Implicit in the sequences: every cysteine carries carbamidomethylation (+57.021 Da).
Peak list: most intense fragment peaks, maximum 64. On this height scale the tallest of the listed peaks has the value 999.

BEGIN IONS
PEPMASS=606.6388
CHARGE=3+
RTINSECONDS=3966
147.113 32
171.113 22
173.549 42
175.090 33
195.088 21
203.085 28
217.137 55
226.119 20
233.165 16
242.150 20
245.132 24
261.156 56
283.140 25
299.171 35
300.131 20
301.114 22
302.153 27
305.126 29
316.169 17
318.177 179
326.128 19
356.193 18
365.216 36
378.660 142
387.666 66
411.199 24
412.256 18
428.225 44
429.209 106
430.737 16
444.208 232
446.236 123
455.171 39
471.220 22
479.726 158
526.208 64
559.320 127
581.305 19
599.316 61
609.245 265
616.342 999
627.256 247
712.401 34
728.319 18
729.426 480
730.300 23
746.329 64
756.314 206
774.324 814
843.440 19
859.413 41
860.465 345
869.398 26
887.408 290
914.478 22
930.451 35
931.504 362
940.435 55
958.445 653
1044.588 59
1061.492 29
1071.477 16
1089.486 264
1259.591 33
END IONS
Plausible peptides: {"HGMEATFLAMLGLQGNK": "99%"}
Elemental formula: C79H128N22O23S2 | Calculated monoisotopic mass: 1816.8964 Da | Precursor error: -1.0 ppm | Bond coverage: 15 of 16 | Source protein: Cis-aconitate decarboxylase (Acod1, P54987) | Residues: 217-233 | Species: Mus musculus | Residues whose order the peaks leave open: H1-G2
Peaks accounted for: y1 (147.113), y2 (261.156), y3 (318.177), y4 (446.236), y5 (559.320), y6 (616.342), y7 (729.426), y7^2 (365.216), y8 (860.465), y8^2 (430.737), y9 (931.504), y10 (1044.588), b2 (195.088), b3 (326.128), b4 (455.171), b5 (526.208), b6 (627.256), b7 (774.324), b7^2 (387.666), b8 (887.408), b8^2 (444.208), b9 (958.445), b9^2 (479.726), b10 (1089.486), b12 (1259.591), y4-H2O (428.225), y4-NH3 (429.209), y6-NH3 (599.316), y7-NH3 (712.401), y8-NH3 (843.440), y9-NH3 (914.478), b6-H2O (609.245), b6-H2O^2 (305.126), b7-H2O (756.314), b7-H2O^2 (378.660), b8-H2O (869.398), b9-H2O (940.435), b10-H2O (1071.477), a7 (746.329), a8 (859.413), a9 (930.451), a10 (1061.492), internal LG (171.113), internal AM-CO (175.090), internal AM (203.085), internal ML-CO (217.137), internal LQ (242.150), internal ML (245.132), internal GLQ (299.171), internal QGN (300.131), internal MLG (302.153), internal LAM (316.169), internal GLQG (356.193), internal LGLQ (412.256)

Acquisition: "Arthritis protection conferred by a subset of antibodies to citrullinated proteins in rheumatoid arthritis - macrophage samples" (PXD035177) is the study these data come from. Material from Mus musculus was analysed. Proteolysis: trypsin. Run on Orbitrap Fusion Lumos, fragmented with HCD.